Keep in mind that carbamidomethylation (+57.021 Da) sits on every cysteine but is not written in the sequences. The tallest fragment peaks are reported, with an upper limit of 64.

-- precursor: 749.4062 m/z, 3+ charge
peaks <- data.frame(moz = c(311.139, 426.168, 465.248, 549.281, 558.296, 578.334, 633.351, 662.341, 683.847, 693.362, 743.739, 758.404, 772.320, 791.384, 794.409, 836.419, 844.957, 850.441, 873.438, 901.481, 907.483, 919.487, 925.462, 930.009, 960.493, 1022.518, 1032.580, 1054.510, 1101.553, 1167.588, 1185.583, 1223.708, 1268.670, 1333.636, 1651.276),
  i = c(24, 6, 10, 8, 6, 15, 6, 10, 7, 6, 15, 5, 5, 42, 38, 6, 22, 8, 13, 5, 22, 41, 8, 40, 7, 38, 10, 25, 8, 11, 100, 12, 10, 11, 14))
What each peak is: 662.341 -> y6, 791.384 -> y7, 919.487 -> y8, 1032.580 -> y9, 844.957 -> y15^2, 901.481 -> y16^2, 930.009 -> y17^2, 558.296 -> b6, 758.404 -> b8, 873.438 -> b9, 1101.553 -> b11, 743.739 -> precursor-17^3
Ranked matches:
- GSDKGILSDVELLKEITDASR - secure, 99%
Precursor error: +7.4 ppm
Bonds covered: 10 of 20
Measured neutral mass: 2245.197 Da
Residues the ladder does not order: G1-K4, L7-S8, V10-E11, I16-R21

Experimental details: The biological material was derived from Arabidopsis thaliana. Conditions of this sample: material: rosette leaf, StrepTactin affinity eluate. Proteins were subjected to digestion with trypsin. These spectra were measured on Q Exactive.